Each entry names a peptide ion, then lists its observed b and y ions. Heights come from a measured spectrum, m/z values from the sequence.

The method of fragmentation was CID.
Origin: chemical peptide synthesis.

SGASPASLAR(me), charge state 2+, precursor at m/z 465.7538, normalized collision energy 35
Peak: 145.061 / 20 [b2]
Peak: 189.135 / 20 [y1]
Peak: 216.098 / 90 [b3]
Peak: 260.172 / 40 [y2]
Peak: 303.130 / 360 [b4]
Peak: 314.692 / 160 [y6^2]
Peak: 358.208 / 200 [y7^2]
Peak: 373.256 / 60 [y3]
Peak: 393.727 / 40 [y8^2]
Peak: 400.183 / 20 [b5]
Peak: 422.238 / 10 [y9^2]
Peak: 460.288 / 50 [y4]
Peak: 531.325 / 40 [y5]
Peak: 558.252 / 20 [b7]
Peak: 628.378 / 1000 [y6]
Peak: 671.336 / 20 [b8]
Peak: 715.410 / 180 [y7]
Peak: 742.373 / 10 [b9]
Peak: 786.447 / 30 [y8]

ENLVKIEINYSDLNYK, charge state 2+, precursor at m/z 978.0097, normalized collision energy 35
Peak: 310.176 / 42 [y2]
Peak: 357.177 / 137 [b3]
Peak: 424.219 / 63 [y3]
Peak: 456.245 / 105 [b4]
Peak: 537.303 / 242 [y4]
Peak: 565.280 / 21 [y9^2]
Peak: 584.340 / 42 [b5]
Peak: 652.330 / 84 [y5]
Peak: 686.343 / 11 [y11^2]
Peak: 697.424 / 242 [b6]
Peak: 739.362 / 147 [y6]
Peak: 750.391 / 263 [y12^2]
Peak: 766.404 / 11 [b13^2]
Peak: 799.925 / 147 [y13^2]
Peak: 823.425 / 11 [b14^2]
Peak: 826.467 / 126 [b7]
Peak: 856.467 / 95 [y14^2]
Peak: 902.425 / 253 [y7]
Peak: 904.957 / 126 [b15^2]
Peak: 913.488 / 232 [y15^2]
Peak: 939.551 / 158 [b8]
Peak: 1016.468 / 463 [y8]
Peak: 1053.594 / 63 [b9]
Peak: 1129.552 / 432 [y9]
Peak: 1216.657 / 63 [b10]
Peak: 1258.595 / 1000 [y10]
Peak: 1303.689 / 42 [b11]
Peak: 1371.679 / 895 [y11]
Peak: 1418.716 / 211 [b12]
Peak: 1499.774 / 526 [y12]
Peak: 1531.800 / 105 [b13]
Peak: 1598.842 / 74 [y13]
Peak: 1645.843 / 74 [b14]
Peak: 1808.906 / 32 [b15]

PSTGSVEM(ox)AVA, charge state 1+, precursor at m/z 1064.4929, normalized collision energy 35
Peak: 430.193 / 20 [b5]
Peak: 529.262 / 50 [b6]
Peak: 658.304 / 100 [b7]
Peak: 779.360 / 10 [y8]
Peak: 805.340 / 70 [b8]
Peak: 876.377 / 250 [b9]
Peak: 880.408 / 60 [y9]
Peak: 975.445 / 1000 [b10]